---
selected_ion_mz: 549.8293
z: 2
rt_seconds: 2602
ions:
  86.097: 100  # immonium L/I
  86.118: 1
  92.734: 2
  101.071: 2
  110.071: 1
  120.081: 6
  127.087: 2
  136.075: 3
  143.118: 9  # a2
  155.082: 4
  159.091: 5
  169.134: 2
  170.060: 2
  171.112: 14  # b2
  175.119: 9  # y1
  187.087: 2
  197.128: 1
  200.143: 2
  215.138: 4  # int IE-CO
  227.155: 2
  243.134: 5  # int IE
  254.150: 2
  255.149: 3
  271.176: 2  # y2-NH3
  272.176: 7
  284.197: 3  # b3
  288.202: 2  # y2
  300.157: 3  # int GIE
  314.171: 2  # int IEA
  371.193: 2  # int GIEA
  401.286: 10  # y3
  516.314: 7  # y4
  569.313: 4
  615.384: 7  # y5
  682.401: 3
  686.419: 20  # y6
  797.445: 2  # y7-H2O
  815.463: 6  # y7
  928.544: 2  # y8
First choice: IGIEAVDLLR - 0.99
Modified residues: none
Molecular formula: C49H87N13O15
Monoisotopic mass: 1097.6445 Da
Precursor error: -0.4 ppm
Matched intensity: 79%
Cleavages seen: 8 of 9
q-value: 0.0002

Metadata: Protein cleavage by trypsin. The instrument was Q Exactive.